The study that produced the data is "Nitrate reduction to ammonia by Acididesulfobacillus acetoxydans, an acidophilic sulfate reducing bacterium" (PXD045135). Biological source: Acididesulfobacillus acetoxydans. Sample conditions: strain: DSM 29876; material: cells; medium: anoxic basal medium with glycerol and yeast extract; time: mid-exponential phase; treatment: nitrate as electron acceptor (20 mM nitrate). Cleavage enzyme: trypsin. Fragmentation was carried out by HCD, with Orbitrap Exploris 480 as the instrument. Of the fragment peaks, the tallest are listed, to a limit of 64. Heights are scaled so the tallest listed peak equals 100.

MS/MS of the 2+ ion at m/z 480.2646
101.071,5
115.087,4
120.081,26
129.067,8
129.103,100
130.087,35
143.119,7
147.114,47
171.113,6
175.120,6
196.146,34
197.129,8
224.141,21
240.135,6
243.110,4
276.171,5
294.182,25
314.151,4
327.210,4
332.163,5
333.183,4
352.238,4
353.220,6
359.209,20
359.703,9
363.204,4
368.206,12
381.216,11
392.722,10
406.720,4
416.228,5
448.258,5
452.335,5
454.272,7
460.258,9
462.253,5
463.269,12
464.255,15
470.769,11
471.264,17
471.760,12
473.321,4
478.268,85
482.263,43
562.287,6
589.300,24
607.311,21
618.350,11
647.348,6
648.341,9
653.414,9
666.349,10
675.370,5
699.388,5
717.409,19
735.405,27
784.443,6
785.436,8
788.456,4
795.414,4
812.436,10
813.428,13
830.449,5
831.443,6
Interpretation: (pyro)-QLKEPSFK (prob. 99%)
Modified residues: cyclisation to pyroglutamate on the N-terminus | Molecular formula: C45H70N10O13 | Precursor error: +2.4 ppm | Bonds covered: 6 of 7 | Protein: Small ribosomal subunit protein uS14 (rpsZ, A0A8S0WLR8) | Order not shown by the fragments: Q1-L2
Assigned peaks:
ion	m/z
y1-H2O	129.103
y4	478.268
y1	147.114
b4	482.263
y1-NH3	130.087
y6	735.405
F immonium	120.081
y2	294.182
y5-H2O	589.300
y5	607.311
parent-H2O++	471.264
b4-H2O	464.255
y6++	368.206
y3	381.216
b6	666.349
y4-H2O	460.258
b6-H2O	648.341
a2	197.129
a4	454.272
b5-NH3	562.287
b3	353.220
int(PSF)	332.163
y2-H2O	276.171
Q immonium	101.071
int(PSF-H2O)	314.151
b7-H2O	795.414
y3-H2O	363.204